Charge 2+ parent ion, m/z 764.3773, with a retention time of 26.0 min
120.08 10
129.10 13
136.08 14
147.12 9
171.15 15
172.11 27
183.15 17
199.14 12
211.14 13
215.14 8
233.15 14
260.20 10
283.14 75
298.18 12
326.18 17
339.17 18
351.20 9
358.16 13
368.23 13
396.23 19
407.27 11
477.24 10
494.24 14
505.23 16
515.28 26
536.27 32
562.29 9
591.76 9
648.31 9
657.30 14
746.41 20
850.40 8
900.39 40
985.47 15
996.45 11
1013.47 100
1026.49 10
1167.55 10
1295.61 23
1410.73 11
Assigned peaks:
1013.47: b9
283.14: int(PGQ)
900.39: b8
515.28: y5
1295.61: b12
396.23: int(LPGQ)
985.47: a9
136.08: imm(Y)
233.15: y2
657.30: b6
494.24: int(IHNE)
996.45: b9-NH3
1167.55: b11
648.31: b12^2
215.14: y2-H2O
Proposed peptides:
  YGADIHNELPGQIT, probability 85%
Modified residues: none
Chemical formula: C67H102N18O23
Theoretical neutral mass: 1526.7365 Da
Precursor mass error: +2.3 ppm
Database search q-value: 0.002
Protein match: Histone demethylase JHD2 (JHD2, P47156)
Taxon: Saccharomyces cerevisiae
Measured neutral mass: 1526.740 Da
Specificity: one end was not made by the enzyme

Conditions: The sample is from Saccharomyces cerevisiae. Recorded for this sample: material: affinity-purified protein complexes from cell lysate; medium: YPD rich medium; time: grown to OD600 1.0; extract: anti-FLAG or IgG bead affinity purification, on-bead trypsin digest. Proteins were proteolysed with trypsin. Run on Q Exactive HF, fragmented with HCD.